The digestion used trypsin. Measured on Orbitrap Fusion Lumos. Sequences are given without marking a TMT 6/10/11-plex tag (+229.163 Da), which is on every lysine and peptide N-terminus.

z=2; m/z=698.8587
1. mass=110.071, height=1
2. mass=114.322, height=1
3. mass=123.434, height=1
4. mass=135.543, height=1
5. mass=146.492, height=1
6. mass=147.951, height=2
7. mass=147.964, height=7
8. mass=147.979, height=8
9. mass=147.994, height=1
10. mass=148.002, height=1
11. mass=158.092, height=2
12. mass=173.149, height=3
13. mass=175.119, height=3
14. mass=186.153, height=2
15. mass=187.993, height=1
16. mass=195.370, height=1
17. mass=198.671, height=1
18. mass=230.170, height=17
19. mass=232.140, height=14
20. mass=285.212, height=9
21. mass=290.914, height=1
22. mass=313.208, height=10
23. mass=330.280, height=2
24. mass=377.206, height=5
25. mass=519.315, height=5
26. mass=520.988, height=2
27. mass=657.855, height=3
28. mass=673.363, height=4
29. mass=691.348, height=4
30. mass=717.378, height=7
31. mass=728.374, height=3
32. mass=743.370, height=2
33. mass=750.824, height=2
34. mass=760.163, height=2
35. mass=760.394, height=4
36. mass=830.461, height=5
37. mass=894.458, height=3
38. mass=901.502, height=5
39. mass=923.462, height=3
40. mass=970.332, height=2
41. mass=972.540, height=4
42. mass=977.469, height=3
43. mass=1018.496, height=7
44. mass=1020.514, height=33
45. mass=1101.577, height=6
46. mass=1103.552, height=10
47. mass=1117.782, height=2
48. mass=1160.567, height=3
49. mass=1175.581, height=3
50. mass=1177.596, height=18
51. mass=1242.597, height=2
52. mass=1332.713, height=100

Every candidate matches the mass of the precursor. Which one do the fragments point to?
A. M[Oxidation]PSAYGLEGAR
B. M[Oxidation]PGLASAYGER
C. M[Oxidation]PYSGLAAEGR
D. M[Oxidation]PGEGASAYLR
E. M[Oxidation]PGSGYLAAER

Answer: C

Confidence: very strong, 99%
Fragment ions: {"1020.514": "y10", "230.170": "intact tag", "232.140": "y2", "717.378": "b5-CH4SO", "1101.577": "b9-CH4SO", "377.206": "b1", "901.502": "b7-CH4SO", "830.461": "b6-CH4SO", "760.394": "y8", "972.540": "b8-CH4SO", "673.363": "y7", "175.119": "y1", "894.458": "b6", "923.462": "y9", "158.092": "y1-NH3", "743.370": "y8-NH3"}